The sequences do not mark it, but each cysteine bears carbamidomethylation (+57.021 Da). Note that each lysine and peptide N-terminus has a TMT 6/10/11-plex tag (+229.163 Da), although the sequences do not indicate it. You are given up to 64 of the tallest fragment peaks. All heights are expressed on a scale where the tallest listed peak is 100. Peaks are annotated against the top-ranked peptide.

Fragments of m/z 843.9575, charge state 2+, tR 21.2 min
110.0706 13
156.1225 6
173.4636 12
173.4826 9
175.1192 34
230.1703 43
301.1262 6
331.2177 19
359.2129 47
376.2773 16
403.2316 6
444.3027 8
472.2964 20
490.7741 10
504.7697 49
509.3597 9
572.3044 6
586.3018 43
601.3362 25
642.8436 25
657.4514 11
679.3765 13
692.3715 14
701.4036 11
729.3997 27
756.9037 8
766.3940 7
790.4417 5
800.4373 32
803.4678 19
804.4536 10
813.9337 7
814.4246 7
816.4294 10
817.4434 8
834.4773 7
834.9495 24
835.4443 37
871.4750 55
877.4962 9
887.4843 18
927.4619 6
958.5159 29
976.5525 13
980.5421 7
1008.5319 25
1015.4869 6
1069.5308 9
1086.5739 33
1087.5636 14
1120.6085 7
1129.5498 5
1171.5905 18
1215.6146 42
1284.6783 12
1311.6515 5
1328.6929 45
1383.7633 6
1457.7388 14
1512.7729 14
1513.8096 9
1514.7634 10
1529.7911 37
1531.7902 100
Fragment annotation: 110.0706 Imm-H, 175.1192 y_1, 230.1703 cleaved tag, 331.2177 a_1, 359.2129 b_1, 403.2316 y_3, 444.3027 a_2, 472.2964 b_2, 504.7697 b_7 2+, 586.3018 b_8 2+, 601.3362 b_3, 642.8436 b_9 2+, 679.3765 y_5, 692.3715 b_10 2+, 701.4036 a_4, 729.3997 b_4, 756.9037 b_11 2+, 800.4373 b_5, 816.4294 y_6, 834.9495 precursor-H2O 2+, 835.4443 precursor-NH3 2+, 871.4750 b_6, 887.4843 y_7, 958.5159 y_8, 980.5421 a_7, 1008.5319 b_7, 1069.5308 y_9-NH3, 1086.5739 y_9, 1171.5905 b_8, 1215.6146 y_10, 1284.6783 b_9, 1311.6515 y_11-NH3, 1328.6929 y_11, 1383.7633 b_10, 1512.7729 b_11
Top candidate: EIEQAAHYIVER (secure, 99%)
Mods: only the fixed ones
Calculated mass: 1685.8940 Da
Error: +3.8 ppm
Cleavages seen: 11 of 11
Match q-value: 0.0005
Residues the ladder does not order: none

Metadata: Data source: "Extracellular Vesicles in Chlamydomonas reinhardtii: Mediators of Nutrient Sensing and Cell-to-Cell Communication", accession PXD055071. Organism: Chlamydomonas reinhardtii. Sample conditions: material: extracellular vesicles from culture medium. Digestion was done with trypsin. Acquired on Orbitrap Fusion with HCD.